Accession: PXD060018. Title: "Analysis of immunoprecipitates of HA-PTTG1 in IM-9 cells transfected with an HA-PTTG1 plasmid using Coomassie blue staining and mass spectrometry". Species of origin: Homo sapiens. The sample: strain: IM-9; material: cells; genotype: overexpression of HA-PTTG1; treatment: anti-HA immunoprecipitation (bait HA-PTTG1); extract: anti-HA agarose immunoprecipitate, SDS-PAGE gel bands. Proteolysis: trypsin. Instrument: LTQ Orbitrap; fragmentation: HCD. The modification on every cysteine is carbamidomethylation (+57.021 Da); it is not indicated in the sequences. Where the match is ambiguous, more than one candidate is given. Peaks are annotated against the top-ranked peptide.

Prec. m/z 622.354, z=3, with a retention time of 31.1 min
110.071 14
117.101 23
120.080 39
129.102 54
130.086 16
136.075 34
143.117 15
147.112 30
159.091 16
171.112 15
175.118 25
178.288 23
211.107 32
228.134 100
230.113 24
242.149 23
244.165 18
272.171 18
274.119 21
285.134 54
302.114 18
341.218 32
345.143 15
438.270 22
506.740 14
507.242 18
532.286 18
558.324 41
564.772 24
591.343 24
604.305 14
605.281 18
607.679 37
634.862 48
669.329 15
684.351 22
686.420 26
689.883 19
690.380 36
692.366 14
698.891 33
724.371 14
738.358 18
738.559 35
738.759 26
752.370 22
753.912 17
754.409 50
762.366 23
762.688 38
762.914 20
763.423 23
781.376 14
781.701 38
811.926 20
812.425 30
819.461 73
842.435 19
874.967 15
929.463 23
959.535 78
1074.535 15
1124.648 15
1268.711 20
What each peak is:
| m/z | ion |
|---|---|
| 147.112 | y1 |
| 558.324 | y6 |
| 686.420 | y7 |
| 1124.648 | y11 |
| 591.343 | y12^2+ |
| 1268.711 | y13 |
| 634.862 | y13^2+ |
| 698.891 | y14^2+ |
| 762.914 | y15^2+ |
| 819.461 | y16^2+ |
| 228.134 | b2 |
| 341.218 | b3 |
| 129.102 | y1-H2O |
| 130.086 | y1-NH3 |
| 689.883 | y14-H2O^2+ |
| 690.380 | y14-NH3^2+ |
| 753.912 | y15-H2O^2+ |
| 754.409 | y15-NH3^2+ |
| 874.967 | y17-NH3^2+ |
| 211.107 | b2-NH3 |
| 724.371 | b7-NH3 |
| 763.423 | y15^2+ 13C |
Possible peptides:
- VQLQQSGPELVKPGASVK: 0.99
Modifications: none | Chemical formula: C82H141N23O26 | Calculated mass: 1864.0418 Da | Explained intensity: 42% | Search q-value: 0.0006 | Precursor neutral mass: 1864.040 Da | Termini: one end was not made by the enzyme | Residues the ladder does not order: V1-Q2, P8-V11, P13-V17